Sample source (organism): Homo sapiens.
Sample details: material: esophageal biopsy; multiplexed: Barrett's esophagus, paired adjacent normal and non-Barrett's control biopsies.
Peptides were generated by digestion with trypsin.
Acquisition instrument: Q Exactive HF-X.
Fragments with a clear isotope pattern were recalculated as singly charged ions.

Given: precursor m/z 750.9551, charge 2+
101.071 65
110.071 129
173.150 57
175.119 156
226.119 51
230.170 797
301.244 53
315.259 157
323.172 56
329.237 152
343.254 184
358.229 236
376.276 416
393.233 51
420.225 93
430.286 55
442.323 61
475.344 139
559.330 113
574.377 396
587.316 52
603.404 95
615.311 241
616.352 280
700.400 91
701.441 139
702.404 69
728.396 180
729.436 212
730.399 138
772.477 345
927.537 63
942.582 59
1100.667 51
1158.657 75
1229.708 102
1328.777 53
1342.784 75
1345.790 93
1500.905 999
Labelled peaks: 376.276 y1 +K(tmt) | 574.377 y3 +PT | 772.477 y5 +PT | 942.582 y7 +GL | 1158.657 y9 +SE | 343.254 b1 +(tmt)-I | 430.286 b2 +S | 559.330 b3 +E | 616.352 b4 +G | 729.436 b5 +L | 927.537 b7 +PT | 315.259 a1 | 701.441 a5 | 1500.905 prec | 230.170 whole tag
Candidate: (tmt)-ISEGLPTPTK(tmt)
P(correct): 0.99
Formula: C62[13C]8H119N13[15N]2O20 | Calculated mass: 1499.8965 Da | Share of listed intensity explained: 63% | Bonds covered: 7 of 9 | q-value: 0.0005 | Protein's organism: Homo sapiens | Stretches of unproven order: P6-T7, P8-T9